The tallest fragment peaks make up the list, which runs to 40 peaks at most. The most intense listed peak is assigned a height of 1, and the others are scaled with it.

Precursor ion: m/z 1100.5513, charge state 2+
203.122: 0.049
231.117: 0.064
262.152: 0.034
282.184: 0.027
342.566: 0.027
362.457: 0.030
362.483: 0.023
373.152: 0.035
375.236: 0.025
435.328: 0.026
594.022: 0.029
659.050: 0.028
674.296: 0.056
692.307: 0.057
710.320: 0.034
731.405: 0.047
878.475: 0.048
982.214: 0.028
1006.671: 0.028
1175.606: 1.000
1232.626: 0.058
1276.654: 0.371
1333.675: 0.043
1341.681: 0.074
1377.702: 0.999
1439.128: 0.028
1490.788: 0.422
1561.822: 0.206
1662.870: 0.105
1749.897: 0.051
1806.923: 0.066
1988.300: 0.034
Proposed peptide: VMYGSTAITTPAEFLNEISR
ID confidence: secure, 99%
Other possibilities: none close
Modified residues: none
Share of listed intensity explained: 86%
Cleavages seen: 13 of 19
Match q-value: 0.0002
Species: Saccharomyces cerevisiae
Neutral mass: 2199.088 Da
Ions assigned:
a(2) 203.122
b(2) 231.117
y(2) 262.152
y(3) 375.236
b(7)-H2O 692.307
b(7) 710.320
y(6) 731.405
y(7) 878.475
y(10) 1175.606
y(11) 1276.654
y(12) 1377.702
y(13) 1490.788
y(14) 1561.822
y(15) 1662.870
y(16) 1749.897
y(17) 1806.923

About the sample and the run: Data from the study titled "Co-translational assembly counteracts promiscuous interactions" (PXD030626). The analysed material came from Saccharomyces cerevisiae. Recorded for this sample: material: affinity pull-down eluate. Proteolysis: trypsin. The mass spectrometer used for acquisition was Orbitrap Fusion Lumos. Peaks come from MaxQuant's processed lists, in which most multiply charged fragments are given as 1+.